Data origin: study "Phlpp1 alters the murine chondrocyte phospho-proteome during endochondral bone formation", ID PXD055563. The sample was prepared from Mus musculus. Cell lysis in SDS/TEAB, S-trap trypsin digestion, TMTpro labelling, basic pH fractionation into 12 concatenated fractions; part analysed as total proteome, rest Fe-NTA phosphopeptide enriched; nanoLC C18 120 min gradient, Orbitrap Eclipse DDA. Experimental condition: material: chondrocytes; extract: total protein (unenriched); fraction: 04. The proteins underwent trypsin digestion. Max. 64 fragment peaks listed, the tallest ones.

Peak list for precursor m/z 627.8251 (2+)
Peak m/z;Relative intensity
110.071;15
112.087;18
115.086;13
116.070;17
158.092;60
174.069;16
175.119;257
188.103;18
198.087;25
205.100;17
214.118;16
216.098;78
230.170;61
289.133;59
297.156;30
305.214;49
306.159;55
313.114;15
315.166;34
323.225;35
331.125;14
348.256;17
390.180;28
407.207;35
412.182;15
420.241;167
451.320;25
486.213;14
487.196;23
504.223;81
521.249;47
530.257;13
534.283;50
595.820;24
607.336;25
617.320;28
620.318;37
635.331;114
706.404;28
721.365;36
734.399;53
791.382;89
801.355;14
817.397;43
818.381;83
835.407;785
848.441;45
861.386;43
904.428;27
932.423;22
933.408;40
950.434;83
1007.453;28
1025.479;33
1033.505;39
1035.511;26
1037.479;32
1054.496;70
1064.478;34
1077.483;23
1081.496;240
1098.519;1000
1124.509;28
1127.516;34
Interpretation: [TMTpro]-N[Deamidated]NTVNTMR - 0.99
Monoisotopic mass: 1253.6359 Da
Bond coverage: 7 of 7
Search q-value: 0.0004
Measured neutral mass: 1253.636 Da
Stretches of unproven order: none
Interpreted peaks:
y7 835.41
y1 175.12
b1 420.24
b3 635.33
y7-NH3 818.38
y4-NH3 504.22
internal-NT 216.10
y1-NH3 158.09
y2-NH3 289.13
y2 306.16
b4 734.40
b2 534.28
tag ion 305.21
y4 521.25
b5 848.44
y7-H2O 817.40
y5 620.32
y6 721.37
y3 407.21
internal-NTV 315.17
internal-NTV-H2O 297.16
b3-H2O 617.32
y3-NH3 390.18
a4 706.40
a3 607.34
internal-NT-H2O 198.09
internal-NT-CO 188.10
immonium R-NH3 112.09
internal-VN 214.12